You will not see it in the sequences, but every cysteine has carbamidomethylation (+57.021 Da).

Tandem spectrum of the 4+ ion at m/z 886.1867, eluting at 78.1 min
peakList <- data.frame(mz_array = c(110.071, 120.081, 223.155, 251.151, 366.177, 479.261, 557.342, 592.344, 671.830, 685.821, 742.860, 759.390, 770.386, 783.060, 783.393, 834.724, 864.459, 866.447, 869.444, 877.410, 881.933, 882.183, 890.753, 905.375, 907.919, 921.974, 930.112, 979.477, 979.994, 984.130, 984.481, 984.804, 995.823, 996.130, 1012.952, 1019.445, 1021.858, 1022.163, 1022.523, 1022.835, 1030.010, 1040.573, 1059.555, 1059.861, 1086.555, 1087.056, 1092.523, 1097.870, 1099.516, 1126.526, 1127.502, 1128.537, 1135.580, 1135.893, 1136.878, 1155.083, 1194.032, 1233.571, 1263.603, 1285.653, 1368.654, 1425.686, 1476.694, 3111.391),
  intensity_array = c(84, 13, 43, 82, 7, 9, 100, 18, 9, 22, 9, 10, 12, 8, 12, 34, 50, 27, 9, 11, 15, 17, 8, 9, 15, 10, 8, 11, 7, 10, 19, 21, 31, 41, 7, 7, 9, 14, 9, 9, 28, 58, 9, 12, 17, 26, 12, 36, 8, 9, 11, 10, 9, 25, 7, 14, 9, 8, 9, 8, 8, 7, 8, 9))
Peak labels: imm(H) at 110.07; imm(F) at 120.08; a2 at 223.16; b2 at 251.15; b3 at 366.18; b4 at 479.26; y5 at 557.34; b5 at 592.34; b11²⁺ at 685.82; y7 at 759.39; y21³⁺ at 770.39; b21³⁺ at 834.72; y16²⁺ at 864.46; b7 at 869.44; parent-NH3⁴⁺ at 881.93; parent-NH3⁴⁺ 13C at 882.18; b23³⁺ at 890.75; b15²⁺ at 907.92; y17²⁺ at 921.97; y18²⁺ at 979.48; y26³⁺ at 984.13; y19²⁺ at 1030.01; y10 at 1040.57; y20²⁺ at 1086.56; y20²⁺ 13C at 1087.06; y29³⁺ at 1097.87; b29³⁺ at 1099.52; y21²⁺ at 1155.08; b10 at 1233.57; y23²⁺ at 1263.60
Possible peptides:
1. HLDLIYNFGCHLTDDYRPGVDPALSDPTLAR 0.99
Calculated monoisotopic mass: 3540.7096 Da
Precursor mass error: +2.3 ppm
Matched intensity: 65%
Cleavages seen: 17 of 30
From protein: Death domain-associated protein 6 (Daxx, O35613)
Location: 335-365
Species: Mus musculus
Observed mass: 3540.718 Da

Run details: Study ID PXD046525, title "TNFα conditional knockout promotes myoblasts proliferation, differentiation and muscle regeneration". The sample analysed here came from Mus musculus. Sample conditions: material: primary myoblasts; genotype: floxed control (Tnf flox); time: 2 days differentiation; extract: nuclear protein fraction. Protease used: trypsin. Instrument: Orbitrap Exploris 480 (fragmentation by HCD).